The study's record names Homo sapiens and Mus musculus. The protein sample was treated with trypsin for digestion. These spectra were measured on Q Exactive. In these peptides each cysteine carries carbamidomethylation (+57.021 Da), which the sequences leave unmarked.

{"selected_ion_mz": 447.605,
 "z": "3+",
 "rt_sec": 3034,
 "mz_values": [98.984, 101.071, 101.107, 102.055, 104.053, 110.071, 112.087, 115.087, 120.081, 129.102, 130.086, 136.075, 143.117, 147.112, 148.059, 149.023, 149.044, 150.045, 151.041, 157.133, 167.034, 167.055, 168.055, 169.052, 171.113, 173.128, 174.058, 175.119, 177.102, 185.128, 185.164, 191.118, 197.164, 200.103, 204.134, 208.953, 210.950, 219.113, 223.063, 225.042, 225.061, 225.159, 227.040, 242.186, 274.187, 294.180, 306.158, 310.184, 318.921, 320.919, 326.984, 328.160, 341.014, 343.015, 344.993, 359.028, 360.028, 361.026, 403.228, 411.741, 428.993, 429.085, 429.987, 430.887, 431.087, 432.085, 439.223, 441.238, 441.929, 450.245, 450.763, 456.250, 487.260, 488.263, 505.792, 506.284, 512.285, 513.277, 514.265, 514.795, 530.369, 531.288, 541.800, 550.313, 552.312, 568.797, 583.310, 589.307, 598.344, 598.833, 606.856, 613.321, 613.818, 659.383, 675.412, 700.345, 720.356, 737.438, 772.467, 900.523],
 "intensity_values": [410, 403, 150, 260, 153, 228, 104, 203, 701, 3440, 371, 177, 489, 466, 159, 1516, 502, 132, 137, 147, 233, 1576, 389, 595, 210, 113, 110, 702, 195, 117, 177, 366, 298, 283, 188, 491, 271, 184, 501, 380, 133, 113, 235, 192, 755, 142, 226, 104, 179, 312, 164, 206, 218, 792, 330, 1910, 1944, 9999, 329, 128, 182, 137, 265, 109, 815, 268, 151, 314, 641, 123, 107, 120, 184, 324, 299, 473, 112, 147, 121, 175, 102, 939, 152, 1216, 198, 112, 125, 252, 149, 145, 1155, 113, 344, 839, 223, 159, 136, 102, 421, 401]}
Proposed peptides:
- KLAQQIKQEVR (99%)
Modified residues: none; Backbone bonds with an ion: 10 of 10; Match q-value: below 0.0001; Observed mass: 1339.793 Da; Residues whose order the peaks leave open: none
Identified fragments: immonium Q at 101.071 | a_1 at 101.107 | immonium E at 102.055 | immonium R-NH3 at 112.087 | y_1 at 175.119 | b_2-NH3 at 225.159 | b_2 at 242.186 | y_2 at 274.187 | internal-AQQ at 328.160 | y_3 at 403.228 | parent-NH3+++ at 441.929 | y_7++ at 450.763 | y_8-H2O++ at 505.792 | y_8-NH3++ at 506.284 | y_4-H2O at 513.277 | y_4-NH3 at 514.265 | y_8++ at 514.795 | y_4 at 531.288 | y_9-NH3++ at 541.800 | y_9++ at 550.313 | b_5-NH3 at 552.312 | y_10-NH3++ at 598.344 | y_10++ at 606.856 | y_5 at 659.383 | y_6 at 772.467 | y_7 at 900.523